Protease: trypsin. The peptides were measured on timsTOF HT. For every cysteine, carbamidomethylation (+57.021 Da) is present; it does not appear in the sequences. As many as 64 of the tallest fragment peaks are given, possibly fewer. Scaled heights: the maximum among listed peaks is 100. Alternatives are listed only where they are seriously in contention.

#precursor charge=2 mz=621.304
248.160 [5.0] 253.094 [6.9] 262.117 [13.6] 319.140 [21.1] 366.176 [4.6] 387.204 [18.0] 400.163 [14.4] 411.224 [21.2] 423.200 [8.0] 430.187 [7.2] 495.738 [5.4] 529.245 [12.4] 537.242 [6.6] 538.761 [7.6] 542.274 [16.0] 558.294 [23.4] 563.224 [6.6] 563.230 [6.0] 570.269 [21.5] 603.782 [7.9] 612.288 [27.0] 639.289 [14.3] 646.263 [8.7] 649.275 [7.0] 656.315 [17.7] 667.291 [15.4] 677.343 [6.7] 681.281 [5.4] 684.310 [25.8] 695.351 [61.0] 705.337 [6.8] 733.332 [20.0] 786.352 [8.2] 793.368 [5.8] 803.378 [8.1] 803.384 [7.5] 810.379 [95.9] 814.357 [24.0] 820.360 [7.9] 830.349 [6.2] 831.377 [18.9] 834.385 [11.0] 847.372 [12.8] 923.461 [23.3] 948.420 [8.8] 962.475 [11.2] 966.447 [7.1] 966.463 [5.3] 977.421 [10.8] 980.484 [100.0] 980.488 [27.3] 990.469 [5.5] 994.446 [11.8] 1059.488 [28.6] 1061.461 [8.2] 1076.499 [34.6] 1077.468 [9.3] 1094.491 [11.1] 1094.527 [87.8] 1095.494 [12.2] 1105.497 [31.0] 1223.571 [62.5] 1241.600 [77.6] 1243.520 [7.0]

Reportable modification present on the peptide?
No modification to report.

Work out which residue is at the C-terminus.
Lysine, symbol K.

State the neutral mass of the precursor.
It comes to 1240.593 Da, via (m/z − 1.00728) × 2.

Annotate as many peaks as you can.
248.160 y2 +TK | 411.224 y3 +Y | 558.294 y4 +F | 695.351 y5 +H | 810.379 y6 +D | 923.461 y7 +I | 980.484 y8 +G | 1094.527 y9 +N | 262.117 b2 +FN | 319.140 b3 +G | 684.310 b6 +IDH | 831.377 b7 +F | 994.446 b8 +Y | 1095.494 b9 +T | 677.343 y5-H2O | 962.475 y8-H2O | 538.761 y9-H2O^2 | 529.245 b5-H2O | 814.357 b7-NH3 | 977.421 b8-NH3 | 656.315 a6 | 803.384 a7 | 966.447 a8 | 1241.600 parent | 253.094 DH internal | 366.176 IDH internal | 400.163 DHF internal | 423.200 GIDH internal | 563.224 DHFY internal

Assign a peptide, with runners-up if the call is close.
FNGIDHFYTK, probability 99%

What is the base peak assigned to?
The ion y8 accounts for m/z 980.484: the last 8 residues (GIDHFYTK), charge 1+.